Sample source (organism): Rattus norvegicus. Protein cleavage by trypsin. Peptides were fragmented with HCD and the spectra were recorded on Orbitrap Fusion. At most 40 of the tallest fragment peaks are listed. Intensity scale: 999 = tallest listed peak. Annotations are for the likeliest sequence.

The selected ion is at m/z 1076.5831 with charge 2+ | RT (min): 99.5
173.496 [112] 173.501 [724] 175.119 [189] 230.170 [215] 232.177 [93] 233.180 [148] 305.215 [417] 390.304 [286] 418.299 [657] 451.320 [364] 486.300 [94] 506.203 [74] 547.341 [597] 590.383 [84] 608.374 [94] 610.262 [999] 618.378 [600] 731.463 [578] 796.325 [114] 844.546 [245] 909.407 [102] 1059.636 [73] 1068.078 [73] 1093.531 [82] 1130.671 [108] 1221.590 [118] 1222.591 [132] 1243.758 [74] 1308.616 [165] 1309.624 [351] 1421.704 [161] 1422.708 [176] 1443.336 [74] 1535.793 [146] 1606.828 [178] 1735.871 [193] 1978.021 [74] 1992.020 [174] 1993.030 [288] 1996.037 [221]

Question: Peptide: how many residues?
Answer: 18 amino acid residues.

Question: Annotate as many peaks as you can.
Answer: 175.119 is y1+ +R, 610.262 is y5+, 796.325 is y7+ +AD, 909.407 is y8+ +L, 1093.531 is y10+ +AL, 1221.590 is y12+ +GA, 1308.616 is y13+ +S, 1421.704 is y14+ +I, 418.299 is b1+ +[+304.2071]-L, 547.341 is b2+ +E, 618.378 is b3+ +A, 731.463 is b4+ +I, 844.546 is b5+ +I, 1059.636 is b8+ +SGA, 1130.671 is b9+ +A, 1243.758 is b10+ +L, 506.203 is y4-NH3+, 390.304 is a1+, 590.383 is a3+, 1068.078 is prec-NH3++, 305.215 is tag ion, 1222.591 is y12+ iso1, 1422.708 is y14+ iso1

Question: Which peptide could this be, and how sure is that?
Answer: [+304.2071]-LEAIISGAALLADSSC[+57.0215]TR
Est. probability: 99%
Not ruled out: none